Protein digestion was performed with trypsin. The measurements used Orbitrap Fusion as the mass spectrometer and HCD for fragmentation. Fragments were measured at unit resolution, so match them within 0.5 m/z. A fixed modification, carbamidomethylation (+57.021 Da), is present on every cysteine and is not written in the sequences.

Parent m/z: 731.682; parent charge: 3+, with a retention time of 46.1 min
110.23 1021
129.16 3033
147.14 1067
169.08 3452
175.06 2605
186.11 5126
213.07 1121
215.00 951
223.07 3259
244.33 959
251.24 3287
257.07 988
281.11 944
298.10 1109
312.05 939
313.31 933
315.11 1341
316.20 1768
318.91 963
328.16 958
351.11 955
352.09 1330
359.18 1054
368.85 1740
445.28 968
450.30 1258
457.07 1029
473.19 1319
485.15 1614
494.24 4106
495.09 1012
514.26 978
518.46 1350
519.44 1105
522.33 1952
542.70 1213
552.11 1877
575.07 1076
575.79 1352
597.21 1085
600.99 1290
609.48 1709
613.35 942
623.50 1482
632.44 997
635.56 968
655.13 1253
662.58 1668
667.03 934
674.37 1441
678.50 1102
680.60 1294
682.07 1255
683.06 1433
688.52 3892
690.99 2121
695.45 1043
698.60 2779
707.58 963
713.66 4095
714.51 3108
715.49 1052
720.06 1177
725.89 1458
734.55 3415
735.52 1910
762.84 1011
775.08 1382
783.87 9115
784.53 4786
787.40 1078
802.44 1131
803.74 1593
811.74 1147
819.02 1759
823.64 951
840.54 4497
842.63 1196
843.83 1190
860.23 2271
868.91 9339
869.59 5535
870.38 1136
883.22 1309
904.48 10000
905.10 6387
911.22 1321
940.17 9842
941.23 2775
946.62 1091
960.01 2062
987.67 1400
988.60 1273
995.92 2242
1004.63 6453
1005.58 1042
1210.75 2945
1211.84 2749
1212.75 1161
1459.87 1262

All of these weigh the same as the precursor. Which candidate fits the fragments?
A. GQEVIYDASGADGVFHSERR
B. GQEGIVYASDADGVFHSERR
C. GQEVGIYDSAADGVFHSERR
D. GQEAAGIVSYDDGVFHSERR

(D)
Series b and y, matched ions: 9 for A, 13 for B, 9 for C and 19 for D.

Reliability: 99%
Marked peaks:
110.23: immonium H
169.08: b2-NH3
175.06: y1
186.11: b2
298.10: b3-NH3
313.31: y2-H2O
315.11: b3
457.07: b5
494.24: y8²⁺
514.26: b6
609.48: y10²⁺
623.50: b13-H2O²⁺
632.44: b13²⁺
682.07: b14²⁺ or y11-H2O²⁺
690.99: y11²⁺
734.55: y12²⁺
783.87: y13²⁺
840.54: y14²⁺
868.91: y15²⁺
904.48: y16²⁺
940.17: y17²⁺
987.67: y8
1004.63: y18²⁺